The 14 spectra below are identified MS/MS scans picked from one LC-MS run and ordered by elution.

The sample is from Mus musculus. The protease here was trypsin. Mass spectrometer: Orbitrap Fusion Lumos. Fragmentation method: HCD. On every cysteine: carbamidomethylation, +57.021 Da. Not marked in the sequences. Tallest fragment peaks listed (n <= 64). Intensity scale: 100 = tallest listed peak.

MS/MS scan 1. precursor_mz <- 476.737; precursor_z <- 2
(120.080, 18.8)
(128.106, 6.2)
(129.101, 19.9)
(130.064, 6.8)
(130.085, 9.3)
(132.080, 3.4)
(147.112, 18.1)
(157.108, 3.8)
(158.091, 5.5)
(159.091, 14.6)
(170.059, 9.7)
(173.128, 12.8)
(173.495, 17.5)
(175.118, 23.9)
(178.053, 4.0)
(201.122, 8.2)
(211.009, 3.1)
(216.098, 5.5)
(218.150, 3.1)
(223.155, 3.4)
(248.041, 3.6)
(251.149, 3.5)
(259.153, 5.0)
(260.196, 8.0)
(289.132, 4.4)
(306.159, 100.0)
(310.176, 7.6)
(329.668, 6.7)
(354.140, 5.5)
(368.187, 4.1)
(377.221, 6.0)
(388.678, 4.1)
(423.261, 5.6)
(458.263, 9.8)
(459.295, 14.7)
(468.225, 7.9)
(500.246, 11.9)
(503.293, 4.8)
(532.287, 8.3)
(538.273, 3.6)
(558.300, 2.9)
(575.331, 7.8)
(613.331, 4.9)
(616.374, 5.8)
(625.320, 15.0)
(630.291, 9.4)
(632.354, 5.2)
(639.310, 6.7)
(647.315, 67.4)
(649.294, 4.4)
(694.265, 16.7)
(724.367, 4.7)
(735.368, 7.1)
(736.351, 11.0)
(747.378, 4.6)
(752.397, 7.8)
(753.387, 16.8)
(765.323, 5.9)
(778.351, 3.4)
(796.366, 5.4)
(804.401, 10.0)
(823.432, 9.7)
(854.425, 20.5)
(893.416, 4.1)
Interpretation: RFVEDMR (confidence 99%)
Molecular formula: C40H65N13O12S
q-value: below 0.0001
Protein's organism: Mus musculus
Order not shown by the fragments: V3-E4
Matched peaks: [(306.16, "y2"), (647.32, "b5"), (175.12, "y1"), (120.08, "imm F"), (630.29, "b5-NH3"), (532.29, "b4"), (468.23, "prec-NH3^2"), (158.09, "y1-NH3"), (796.37, "y6"), (289.13, "y2-NH3"), (649.29, "y5"), (157.11, "y1-H2O"), (778.35, "b6")]

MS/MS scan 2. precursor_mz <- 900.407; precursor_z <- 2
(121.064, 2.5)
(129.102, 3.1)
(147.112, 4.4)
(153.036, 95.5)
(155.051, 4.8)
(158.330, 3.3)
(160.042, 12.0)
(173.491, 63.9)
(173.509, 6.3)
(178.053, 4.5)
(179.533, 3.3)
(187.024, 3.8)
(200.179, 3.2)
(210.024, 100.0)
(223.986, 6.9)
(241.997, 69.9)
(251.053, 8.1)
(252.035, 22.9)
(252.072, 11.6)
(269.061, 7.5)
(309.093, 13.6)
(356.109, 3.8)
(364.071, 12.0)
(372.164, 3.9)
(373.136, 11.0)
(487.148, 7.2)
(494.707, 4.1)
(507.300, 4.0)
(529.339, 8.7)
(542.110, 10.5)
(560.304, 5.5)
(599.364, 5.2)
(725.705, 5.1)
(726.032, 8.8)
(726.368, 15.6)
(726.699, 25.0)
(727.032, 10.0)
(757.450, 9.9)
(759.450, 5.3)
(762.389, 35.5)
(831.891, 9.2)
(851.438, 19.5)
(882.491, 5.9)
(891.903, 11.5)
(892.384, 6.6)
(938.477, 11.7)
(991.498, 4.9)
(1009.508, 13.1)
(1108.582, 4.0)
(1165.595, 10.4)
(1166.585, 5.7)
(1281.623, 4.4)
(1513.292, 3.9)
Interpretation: QDEMMGVASPGHGVQEK (confidence 90%)
Molecular formula: C73H118N22O27S2
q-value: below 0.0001
Order not shown by the fragments: Q1-E3, P10-H12, G13-E16
Matched peaks: [(851.44, "y8"), (1009.51, "y10"), (938.48, "y9"), (891.90, "prec-NH3^2"), (373.14, "b3"), (1165.60, "y12"), (487.15, "b4-NH3"), (560.30, "y5"), (991.50, "y10-H2O"), (147.11, "y1"), (1108.58, "y11"), (356.11, "b3-NH3"), (129.10, "y1-H2O")]

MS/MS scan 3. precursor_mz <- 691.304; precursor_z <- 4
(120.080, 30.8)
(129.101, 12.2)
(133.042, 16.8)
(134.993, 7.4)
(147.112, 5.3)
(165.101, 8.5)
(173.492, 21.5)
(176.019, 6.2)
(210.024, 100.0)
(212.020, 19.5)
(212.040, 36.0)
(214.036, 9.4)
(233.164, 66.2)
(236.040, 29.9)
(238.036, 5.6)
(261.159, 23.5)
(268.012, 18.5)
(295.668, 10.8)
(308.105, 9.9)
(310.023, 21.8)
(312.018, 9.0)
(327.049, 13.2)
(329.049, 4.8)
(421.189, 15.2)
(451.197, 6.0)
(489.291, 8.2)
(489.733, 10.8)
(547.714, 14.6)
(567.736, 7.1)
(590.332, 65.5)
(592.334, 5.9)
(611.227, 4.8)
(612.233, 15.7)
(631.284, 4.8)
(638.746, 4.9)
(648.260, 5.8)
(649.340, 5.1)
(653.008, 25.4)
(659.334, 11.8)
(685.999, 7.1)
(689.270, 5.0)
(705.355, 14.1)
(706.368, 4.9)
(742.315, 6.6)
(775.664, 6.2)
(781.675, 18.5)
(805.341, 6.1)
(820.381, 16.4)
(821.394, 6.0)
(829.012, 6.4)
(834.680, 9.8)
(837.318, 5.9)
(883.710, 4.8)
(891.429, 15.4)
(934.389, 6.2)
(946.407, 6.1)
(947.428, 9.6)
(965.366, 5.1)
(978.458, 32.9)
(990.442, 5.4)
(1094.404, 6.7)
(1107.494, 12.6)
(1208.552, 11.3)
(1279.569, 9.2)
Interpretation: LFCPEHSPEQEEATESADDPSMKK (confidence 99%)
Molecular formula: C115H176N30O45S2
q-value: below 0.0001
Protein's organism: Mus musculus
Order not shown by the fragments: P4-S7, P8-E12, S21-K23
Matched peaks: [(233.16, "a2"), (590.33, "y5"), (978.46, "y9"), (120.08, "imm F"), (261.16, "b2"), (133.04, "imm C(cam)"), (820.38, "y7"), (891.43, "y8"), (421.19, "b3"), (705.36, "y6"), (1107.49, "y10"), (129.10, "y1-H2O"), (1208.55, "y11"), (295.67, "y5^2"), (489.73, "y9^2"), (308.11, "int FC"), (834.68, "y22^3"), (1279.57, "y12"), (165.10, "y4^3"), (742.32, "b12^2"), (946.41, "y17^2"), (147.11, "y1"), (883.71, "y23^3"), (631.28, "y17^3")]

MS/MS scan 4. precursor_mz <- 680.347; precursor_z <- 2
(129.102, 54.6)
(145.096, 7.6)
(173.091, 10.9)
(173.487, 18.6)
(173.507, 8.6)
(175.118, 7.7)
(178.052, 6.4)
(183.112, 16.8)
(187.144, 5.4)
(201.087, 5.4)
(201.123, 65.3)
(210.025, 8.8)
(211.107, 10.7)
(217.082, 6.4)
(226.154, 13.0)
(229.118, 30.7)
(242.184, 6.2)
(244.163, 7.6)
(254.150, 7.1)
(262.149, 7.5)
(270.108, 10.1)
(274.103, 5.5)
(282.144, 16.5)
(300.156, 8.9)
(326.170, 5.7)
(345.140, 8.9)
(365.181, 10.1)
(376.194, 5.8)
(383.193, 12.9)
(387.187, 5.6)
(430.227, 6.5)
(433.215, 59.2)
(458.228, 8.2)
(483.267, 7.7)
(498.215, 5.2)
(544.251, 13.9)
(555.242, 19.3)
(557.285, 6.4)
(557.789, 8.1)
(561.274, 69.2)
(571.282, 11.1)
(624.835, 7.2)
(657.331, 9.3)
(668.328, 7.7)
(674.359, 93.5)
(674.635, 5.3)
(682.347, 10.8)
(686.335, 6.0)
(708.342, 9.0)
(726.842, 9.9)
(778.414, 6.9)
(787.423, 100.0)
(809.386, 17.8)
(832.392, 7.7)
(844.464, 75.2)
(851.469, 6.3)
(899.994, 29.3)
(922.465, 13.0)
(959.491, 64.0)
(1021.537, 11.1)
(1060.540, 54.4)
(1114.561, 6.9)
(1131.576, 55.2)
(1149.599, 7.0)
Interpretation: EVATDGLLQGNSR (confidence 99%)
Molecular formula: C55H94N18O22
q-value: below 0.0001
Protein's organism: Mus musculus
Order not shown by the fragments: E1-V2, G6-L7
Matched peaks: [(674.36, "y6"), (844.46, "y8"), (561.27, "y5"), (201.12, "a2"), (959.49, "y9"), (433.22, "y4"), (1131.58, "y11"), (1060.54, "y10"), (229.12, "b2"), (555.24, "b6-H2O"), (282.14, "b3-H2O"), (544.25, "y5-NH3"), (383.19, "b4-H2O"), (173.09, "int AT"), (211.11, "b2-H2O"), (657.33, "y6-NH3"), (300.16, "b3"), (345.14, "int ATDG"), (557.79, "y11-H2O^2+i"), (175.12, "y1"), (668.33, "b7-H2O"), (145.10, "int AT-CO"), (262.15, "y2"), (557.29, "y11-H2O^2"), (217.08, "int TD"), (686.34, "b7"), (376.19, "y3"), (387.19, "int VATD"), (274.10, "int TDG"), (498.22, "b5-H2O")]

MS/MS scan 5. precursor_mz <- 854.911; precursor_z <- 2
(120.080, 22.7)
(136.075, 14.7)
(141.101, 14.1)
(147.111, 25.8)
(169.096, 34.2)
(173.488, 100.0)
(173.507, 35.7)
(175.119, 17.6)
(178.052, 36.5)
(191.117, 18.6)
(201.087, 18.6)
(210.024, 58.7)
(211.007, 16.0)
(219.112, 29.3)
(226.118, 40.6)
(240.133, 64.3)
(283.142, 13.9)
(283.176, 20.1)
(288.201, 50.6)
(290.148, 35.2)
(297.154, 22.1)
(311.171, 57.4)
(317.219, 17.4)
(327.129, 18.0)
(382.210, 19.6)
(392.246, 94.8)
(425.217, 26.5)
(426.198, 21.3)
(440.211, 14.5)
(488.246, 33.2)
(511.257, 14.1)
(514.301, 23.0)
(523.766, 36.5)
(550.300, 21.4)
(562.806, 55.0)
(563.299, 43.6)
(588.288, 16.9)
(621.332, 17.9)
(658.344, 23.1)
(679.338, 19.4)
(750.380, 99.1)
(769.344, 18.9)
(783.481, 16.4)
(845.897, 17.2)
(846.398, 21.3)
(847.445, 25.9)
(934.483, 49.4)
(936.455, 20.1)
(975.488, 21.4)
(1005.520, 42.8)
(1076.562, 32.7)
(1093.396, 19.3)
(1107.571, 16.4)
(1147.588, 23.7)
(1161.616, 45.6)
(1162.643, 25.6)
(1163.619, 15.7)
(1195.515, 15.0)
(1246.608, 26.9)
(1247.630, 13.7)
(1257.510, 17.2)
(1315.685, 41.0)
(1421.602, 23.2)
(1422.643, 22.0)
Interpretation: (-17.03)-QSQEEPEDLRPEIR (confidence 90%)
Molecular formula: C71H113N21O28
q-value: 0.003
Protein's organism: Mus musculus
Order not shown by the fragments: Q1-Q3, P6-D8, L9-R10, P11-E12
Matched peaks: [(562.81, "y9^2"), (288.20, "y2"), (1421.60, "b12"), (514.30, "y4"), (846.40, "prec-NH3^2"), (327.13, "b3"), (175.12, "y1"), (845.90, "prec-H2O^2"), (1107.57, "y9-NH3"), (783.48, "y6"), (1195.52, "b10")]

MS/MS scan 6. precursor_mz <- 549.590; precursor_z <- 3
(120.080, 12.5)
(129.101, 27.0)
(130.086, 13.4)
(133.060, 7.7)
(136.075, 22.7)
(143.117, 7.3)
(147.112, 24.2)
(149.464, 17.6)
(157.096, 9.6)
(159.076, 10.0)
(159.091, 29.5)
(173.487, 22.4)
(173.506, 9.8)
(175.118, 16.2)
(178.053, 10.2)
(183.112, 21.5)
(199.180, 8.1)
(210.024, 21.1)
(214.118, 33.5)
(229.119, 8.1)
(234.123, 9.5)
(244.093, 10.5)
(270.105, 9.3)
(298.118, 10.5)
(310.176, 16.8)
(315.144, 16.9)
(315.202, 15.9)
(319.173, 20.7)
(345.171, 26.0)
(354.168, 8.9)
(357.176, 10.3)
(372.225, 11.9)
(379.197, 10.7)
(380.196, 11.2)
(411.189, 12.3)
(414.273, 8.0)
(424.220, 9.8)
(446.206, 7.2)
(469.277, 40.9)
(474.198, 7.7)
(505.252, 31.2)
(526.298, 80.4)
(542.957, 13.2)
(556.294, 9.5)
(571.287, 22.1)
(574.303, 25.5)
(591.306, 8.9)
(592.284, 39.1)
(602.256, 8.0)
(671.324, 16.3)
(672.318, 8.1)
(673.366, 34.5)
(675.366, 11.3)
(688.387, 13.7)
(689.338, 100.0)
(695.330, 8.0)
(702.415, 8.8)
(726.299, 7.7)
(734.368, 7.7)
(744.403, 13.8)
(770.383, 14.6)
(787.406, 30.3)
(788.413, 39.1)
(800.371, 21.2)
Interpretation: ASEWQLDQPSWSGR (confidence 99%)
Molecular formula: C72H103N21O24
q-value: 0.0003
Protein's organism: Mus musculus
Order not shown by the fragments: A1-S2, E3-W4, L6-Q8, S12-G13
Matched peaks: [(689.34, "y6"), (592.28, "y5"), (505.25, "y4"), (159.09, "imm W"), (345.17, "y6^2"), (800.37, "y7-NH3"), (319.17, "y3"), (671.32, "y6-H2O"), (175.12, "y1"), (357.18, "int QLD"), (159.08, "b2"), (270.11, "b3-H2O"), (602.26, "b5"), (474.20, "b4"), (446.21, "a4")]

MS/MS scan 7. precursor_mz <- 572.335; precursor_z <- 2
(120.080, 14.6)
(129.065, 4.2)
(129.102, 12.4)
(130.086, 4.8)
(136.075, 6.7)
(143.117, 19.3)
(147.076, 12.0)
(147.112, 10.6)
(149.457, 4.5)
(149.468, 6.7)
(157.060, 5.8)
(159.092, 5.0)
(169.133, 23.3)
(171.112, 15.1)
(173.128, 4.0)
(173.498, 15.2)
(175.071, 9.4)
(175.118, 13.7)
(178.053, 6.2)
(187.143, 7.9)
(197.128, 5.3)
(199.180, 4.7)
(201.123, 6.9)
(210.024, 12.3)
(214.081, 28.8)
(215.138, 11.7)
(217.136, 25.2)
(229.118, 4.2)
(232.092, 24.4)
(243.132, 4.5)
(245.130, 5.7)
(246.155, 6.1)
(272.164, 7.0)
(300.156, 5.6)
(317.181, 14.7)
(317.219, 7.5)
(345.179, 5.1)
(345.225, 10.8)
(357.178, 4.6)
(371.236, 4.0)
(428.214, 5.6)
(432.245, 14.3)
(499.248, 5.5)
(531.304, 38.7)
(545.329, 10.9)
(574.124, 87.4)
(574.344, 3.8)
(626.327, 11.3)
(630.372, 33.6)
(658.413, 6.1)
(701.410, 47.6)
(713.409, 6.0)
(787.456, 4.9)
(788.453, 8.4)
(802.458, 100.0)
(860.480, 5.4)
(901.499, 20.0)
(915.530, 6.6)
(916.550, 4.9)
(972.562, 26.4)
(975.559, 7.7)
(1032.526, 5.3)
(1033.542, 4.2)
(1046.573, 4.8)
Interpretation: KEVEEVILGK (confidence 90%)
Molecular formula: C51H90N12O17
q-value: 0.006
Protein's organism: Mus musculus
Order not shown by the fragments: K1-V3, E5-I7, L8-G9
Matched peaks: [(129.10, "y1-H2O"), (147.11, "y1"), (317.22, "y3"), (658.41, "y6"), (787.46, "y7"), (130.09, "y1-NH3")]

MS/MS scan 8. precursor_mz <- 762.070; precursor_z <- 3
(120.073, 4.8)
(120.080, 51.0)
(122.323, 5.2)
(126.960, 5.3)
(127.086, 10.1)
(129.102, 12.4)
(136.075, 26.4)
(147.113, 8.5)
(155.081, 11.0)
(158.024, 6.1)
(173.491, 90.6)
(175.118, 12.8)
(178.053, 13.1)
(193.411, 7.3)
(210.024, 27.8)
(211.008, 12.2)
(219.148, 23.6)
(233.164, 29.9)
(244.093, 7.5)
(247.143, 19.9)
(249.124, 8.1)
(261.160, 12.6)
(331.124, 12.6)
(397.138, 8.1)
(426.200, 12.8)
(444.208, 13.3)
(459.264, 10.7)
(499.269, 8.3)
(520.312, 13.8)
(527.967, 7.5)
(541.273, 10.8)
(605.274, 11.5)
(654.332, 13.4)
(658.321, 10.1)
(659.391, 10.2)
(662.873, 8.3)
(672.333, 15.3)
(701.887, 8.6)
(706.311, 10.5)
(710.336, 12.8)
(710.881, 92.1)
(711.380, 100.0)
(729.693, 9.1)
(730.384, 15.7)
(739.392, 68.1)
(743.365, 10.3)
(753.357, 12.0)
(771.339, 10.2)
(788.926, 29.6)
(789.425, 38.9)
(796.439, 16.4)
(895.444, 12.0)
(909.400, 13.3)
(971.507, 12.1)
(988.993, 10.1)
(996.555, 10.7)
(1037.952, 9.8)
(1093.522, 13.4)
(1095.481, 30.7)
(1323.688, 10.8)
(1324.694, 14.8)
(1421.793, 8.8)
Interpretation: VFTSSSVVGPPETSLHTVVQGR (confidence 90%)
Molecular formula: C100H162N28O33
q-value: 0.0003
Protein's organism: Mus musculus
Order not shown by the fragments: V1-F2, T3-V7, P11-T13, S14-L15, T17-V18, V19-G21
Matched peaks: [(711.38, "y13^2+i"), (710.88, "y13^2"), (739.39, "y14^2"), (120.08, "imm F"), (789.43, "b8-H2O"), (788.93, "y15^2"), (219.15, "a2"), (247.14, "b2"), (796.44, "y7"), (730.38, "y14-H2O^2"), (1324.69, "y12+i"), (175.12, "y1"), (1323.69, "y12"), (996.56, "y9"), (459.26, "y4"), (659.39, "y6"), (701.89, "y13-H2O^2")]

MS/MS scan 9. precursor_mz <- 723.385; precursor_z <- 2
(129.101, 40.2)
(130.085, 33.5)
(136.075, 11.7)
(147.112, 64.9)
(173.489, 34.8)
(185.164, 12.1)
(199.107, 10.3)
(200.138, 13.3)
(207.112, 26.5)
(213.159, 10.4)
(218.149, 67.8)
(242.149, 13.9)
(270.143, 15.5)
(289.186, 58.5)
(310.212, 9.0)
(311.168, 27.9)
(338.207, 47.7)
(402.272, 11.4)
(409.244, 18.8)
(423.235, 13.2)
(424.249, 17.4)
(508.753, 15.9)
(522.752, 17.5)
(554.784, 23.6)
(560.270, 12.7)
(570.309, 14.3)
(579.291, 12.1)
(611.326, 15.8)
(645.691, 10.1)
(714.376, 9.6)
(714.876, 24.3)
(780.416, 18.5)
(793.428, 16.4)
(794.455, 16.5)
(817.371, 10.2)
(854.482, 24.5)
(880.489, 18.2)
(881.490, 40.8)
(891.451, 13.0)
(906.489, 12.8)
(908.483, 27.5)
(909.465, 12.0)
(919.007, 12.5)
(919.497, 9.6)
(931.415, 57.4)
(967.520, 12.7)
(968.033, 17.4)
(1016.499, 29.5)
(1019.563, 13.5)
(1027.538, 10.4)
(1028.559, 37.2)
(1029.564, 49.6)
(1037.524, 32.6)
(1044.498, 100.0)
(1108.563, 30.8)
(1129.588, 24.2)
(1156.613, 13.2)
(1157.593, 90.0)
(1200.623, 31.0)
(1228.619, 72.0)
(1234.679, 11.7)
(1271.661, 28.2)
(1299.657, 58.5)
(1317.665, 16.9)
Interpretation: KGIPVAFEGEEAAK (confidence 90%)
Molecular formula: C65H104N16O21
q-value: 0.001
Protein's organism: Mus musculus
Order not shown by the fragments: G2-E11
Matched peaks: [(1157.59, "b11"), (1228.62, "b12"), (218.15, "y2"), (147.11, "y1"), (289.19, "y3"), (1299.66, "b13"), (881.49, "b9-H2O"), (129.10, "y1-H2O"), (130.09, "y1-NH3"), (1200.62, "a12"), (1271.66, "a13"), (714.88, "prec-NH3^2"), (1129.59, "a11"), (1317.67, "y13"), (200.14, "y2-H2O"), (579.29, "b11^2"), (714.38, "prec-H2O^2"), (310.21, "int IPV")]

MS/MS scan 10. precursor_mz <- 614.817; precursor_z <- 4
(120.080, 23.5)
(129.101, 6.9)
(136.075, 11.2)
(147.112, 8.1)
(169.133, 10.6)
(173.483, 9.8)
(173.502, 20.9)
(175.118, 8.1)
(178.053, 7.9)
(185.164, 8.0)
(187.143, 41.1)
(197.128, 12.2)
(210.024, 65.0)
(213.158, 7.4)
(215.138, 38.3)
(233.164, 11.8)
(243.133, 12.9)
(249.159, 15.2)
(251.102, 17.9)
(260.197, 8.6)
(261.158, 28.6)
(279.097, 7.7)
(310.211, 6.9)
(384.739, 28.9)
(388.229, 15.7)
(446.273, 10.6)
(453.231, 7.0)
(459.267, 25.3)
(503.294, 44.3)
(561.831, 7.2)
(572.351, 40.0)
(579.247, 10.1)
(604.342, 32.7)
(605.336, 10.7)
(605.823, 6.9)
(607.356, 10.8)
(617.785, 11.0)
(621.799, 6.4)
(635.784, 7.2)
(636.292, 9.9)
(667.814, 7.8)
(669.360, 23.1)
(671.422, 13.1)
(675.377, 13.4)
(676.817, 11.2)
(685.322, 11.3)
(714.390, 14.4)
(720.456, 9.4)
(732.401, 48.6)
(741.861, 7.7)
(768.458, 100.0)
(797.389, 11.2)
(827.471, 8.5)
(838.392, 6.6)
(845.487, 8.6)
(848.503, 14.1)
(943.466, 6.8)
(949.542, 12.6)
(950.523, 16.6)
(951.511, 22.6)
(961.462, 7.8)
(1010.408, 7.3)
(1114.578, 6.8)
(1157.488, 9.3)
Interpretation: STPHGTEQGDFLVLELGATGASLR (confidence 99%)
Molecular formula: C106H170N30O37
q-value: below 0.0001
Protein's organism: Mus musculus
Order not shown by the fragments: S1-D10, A21-L23
Matched peaks: [(732.40, "y8"), (503.29, "y5"), (604.34, "y6"), (120.08, "imm F"), (714.39, "y8-H2O"), (675.38, "y7"), (685.32, "b13^2"), (797.39, "b15-H2O^2"), (446.27, "y4"), (579.25, "b11^2"), (1157.49, "b11"), (845.49, "y9"), (827.47, "y9-H2O"), (175.12, "y1"), (741.86, "b14^2"), (1010.41, "b10"), (635.78, "b12^2")]
Probably mixed in: LFVSEGSPGSLPVLAAAAR (3+, m/z 614.68): b2 261.16, y4 388.23, y5 459.27, y6 572.35, y7 671.42, b10 961.46

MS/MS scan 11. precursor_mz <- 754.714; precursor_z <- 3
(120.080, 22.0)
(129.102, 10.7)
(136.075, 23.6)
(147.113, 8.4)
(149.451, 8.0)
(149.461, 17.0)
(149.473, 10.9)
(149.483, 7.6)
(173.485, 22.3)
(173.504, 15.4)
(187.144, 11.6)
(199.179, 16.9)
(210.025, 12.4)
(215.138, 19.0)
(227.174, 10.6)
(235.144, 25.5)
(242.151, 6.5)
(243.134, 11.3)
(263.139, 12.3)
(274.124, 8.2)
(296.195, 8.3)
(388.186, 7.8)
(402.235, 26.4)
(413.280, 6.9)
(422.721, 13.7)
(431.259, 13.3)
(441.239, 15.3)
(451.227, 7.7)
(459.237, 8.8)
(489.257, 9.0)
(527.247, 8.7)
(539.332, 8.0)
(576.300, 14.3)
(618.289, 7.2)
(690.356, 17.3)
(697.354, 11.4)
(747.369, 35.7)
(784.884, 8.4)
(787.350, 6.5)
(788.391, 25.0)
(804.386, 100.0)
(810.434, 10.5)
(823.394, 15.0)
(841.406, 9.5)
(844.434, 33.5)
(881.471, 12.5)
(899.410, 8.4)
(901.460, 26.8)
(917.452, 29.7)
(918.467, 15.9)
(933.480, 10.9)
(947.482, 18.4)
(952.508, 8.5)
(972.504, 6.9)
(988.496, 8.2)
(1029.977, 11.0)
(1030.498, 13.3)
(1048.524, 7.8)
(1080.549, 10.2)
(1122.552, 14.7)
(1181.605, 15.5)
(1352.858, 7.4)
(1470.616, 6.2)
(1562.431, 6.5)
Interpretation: ILSVIGECLDNFGPGCVGVQK (confidence 90%)
Molecular formula: C98H160N26O31S2
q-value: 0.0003
Protein's organism: Mus musculus
Order not shown by the fragments: S3-V4, I5-N11, C16-V17, G18-Q20
Matched peaks: [(747.37, "y7"), (844.43, "y8"), (901.46, "y9"), (120.08, "imm F"), (690.36, "y6"), (199.18, "a2"), (422.72, "y8^2"), (431.26, "y4"), (129.10, "y1-H2O"), (227.17, "b2"), (147.11, "y1"), (296.20, "b3-H2O"), (1048.52, "y10"), (451.23, "y9^2"), (413.28, "b4")]

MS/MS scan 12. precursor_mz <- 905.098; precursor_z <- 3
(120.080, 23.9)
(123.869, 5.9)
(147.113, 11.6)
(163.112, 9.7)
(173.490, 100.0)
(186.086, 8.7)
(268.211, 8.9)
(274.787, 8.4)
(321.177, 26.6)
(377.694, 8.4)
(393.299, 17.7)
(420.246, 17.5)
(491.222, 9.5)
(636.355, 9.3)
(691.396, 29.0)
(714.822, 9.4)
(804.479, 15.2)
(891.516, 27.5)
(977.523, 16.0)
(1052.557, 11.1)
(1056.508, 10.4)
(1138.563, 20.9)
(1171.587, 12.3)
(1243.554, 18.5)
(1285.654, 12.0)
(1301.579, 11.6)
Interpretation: SSAQLDEHDFLGQFSCSLGTIVSSK (confidence 90%)
Molecular formula: C116H181N31O42S
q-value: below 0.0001
Protein's organism: Mus musculus
Order not shown by the fragments: S1-D6, E7-L11, G12-Q13, S15-C16, G19-I21
Matched peaks: [(691.40, "y7"), (891.52, "y9"), (321.18, "y3"), (120.08, "imm F"), (1138.56, "y11"), (1243.55, "b11"), (420.25, "y4"), (804.48, "y8"), (1285.65, "y12"), (147.11, "y1"), (1056.51, "y19^2"), (714.82, "b13^2"), (186.09, "int GQ")]

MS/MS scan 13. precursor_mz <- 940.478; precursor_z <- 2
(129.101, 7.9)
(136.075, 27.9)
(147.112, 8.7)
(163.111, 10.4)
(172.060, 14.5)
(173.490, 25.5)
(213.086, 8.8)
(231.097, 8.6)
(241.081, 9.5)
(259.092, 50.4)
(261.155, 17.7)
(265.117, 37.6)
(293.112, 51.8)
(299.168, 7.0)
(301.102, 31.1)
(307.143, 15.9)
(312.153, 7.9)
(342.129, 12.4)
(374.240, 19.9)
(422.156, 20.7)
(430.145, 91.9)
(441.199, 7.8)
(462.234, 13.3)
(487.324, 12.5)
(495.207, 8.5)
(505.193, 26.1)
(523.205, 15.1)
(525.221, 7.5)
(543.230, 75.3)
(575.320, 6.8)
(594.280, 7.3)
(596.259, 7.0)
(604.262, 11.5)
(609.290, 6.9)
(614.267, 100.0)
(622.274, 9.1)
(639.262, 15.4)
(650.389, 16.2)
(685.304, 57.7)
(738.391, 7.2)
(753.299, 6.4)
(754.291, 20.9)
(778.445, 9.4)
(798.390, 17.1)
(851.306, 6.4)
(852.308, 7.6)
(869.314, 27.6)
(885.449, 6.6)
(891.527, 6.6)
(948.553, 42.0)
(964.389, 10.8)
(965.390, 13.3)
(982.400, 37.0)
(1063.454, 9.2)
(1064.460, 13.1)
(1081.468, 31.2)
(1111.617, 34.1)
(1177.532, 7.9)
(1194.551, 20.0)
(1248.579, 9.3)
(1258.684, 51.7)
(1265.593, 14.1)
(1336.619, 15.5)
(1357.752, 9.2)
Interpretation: YEETVFYGLQYILNK (confidence 99%)
Molecular formula: C90H130N18O26
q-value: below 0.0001
Protein's organism: Mus musculus
Order not shown by the fragments: Y1-E2
Matched peaks: [(293.11, "b2"), (1258.68, "y10"), (948.55, "y8"), (265.12, "a2"), (1111.62, "y9"), (136.08, "imm Y"), (505.19, "b4-H2O"), (422.16, "b3"), (374.24, "y3"), (261.16, "y2"), (650.39, "y5"), (523.21, "b4"), (462.23, "int YGLQ"), (487.32, "y4"), (604.26, "b5-H2O"), (778.45, "y6"), (1357.75, "y11"), (622.27, "b5"), (147.11, "y1"), (495.21, "a4"), (129.10, "y1-H2O"), (594.28, "a5"), (891.53, "y7")]

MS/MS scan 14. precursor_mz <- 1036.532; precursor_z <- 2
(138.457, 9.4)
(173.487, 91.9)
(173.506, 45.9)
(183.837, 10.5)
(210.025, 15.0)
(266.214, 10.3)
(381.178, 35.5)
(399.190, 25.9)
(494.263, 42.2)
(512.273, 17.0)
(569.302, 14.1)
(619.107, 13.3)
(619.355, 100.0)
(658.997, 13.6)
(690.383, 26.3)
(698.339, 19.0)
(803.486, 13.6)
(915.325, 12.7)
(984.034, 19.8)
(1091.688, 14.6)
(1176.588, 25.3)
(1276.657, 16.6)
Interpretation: (-17.03)-QSVTIGEVVEEDLAPFSLR (confidence 90%)
Molecular formula: C92H146N22O32
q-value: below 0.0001
Protein's organism: Mus musculus
Order not shown by the fragments: Q1-T4, E10-D12, P15-R19
Matched peaks: [(619.36, "y5"), (494.26, "b5-H2O"), (381.18, "b4-H2O"), (690.38, "y6"), (399.19, "b4"), (1176.59, "y10"), (698.34, "b7"), (512.27, "b5"), (569.30, "b6"), (803.49, "y7")]